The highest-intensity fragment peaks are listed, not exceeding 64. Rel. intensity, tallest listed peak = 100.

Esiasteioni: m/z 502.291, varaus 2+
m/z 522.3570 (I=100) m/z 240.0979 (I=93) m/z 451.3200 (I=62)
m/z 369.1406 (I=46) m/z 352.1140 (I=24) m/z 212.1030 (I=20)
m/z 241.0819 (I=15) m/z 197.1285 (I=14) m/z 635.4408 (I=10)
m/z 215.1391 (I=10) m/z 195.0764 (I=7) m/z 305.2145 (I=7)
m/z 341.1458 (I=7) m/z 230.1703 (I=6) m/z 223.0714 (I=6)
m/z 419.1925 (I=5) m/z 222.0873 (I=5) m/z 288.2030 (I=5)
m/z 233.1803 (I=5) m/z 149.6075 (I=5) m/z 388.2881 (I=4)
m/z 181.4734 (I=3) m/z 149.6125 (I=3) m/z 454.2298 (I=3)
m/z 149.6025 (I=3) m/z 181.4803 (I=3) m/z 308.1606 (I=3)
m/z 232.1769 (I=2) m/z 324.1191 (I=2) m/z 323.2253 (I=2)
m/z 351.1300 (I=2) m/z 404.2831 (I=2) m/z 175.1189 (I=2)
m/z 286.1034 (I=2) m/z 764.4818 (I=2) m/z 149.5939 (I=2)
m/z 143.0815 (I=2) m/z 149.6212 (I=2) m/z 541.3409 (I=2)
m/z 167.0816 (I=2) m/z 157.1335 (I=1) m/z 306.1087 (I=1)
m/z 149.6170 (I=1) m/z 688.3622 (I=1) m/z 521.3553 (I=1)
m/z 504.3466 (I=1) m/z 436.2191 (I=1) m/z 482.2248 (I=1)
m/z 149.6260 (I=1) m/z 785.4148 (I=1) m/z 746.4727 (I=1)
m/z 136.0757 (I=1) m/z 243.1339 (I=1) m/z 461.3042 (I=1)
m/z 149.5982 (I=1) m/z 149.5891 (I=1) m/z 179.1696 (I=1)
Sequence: [Acetyl]-GDPGLAK[TMTpro] (prob. 85%)
Molecular formula: C38[13C]7H75N9[15N]2O14; Theoretical neutral mass: 1002.5671 Da; Matched intensity: 46%; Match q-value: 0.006; Source protein: Ubiquitin-like modifier-activating enzyme ATG7 (Atg7, Q9D906); Protein positions: 2-8; Order not fixed by the main ion series: G1-G4
Peak labels:
mz,ion
451.3200,y1
522.3570,y2
635.4408,y3
369.1406,b4
482.2248,b5
504.3466,y2-H2O
351.1300,b4-H2O
341.1458,a4
454.2298,a5
305.2145,intact tag

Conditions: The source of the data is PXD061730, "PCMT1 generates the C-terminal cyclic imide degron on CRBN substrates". Species listed for the study: Homo sapiens and Mus musculus. Recorded for this sample: run type: fraction series; material: hippocampus; tmt channels: wild type and Crbn knockout mice (4 each); fraction: 7. The peptides come from proteins digested with trypsin. Data were collected with HCD fragmentation on Orbitrap Eclipse.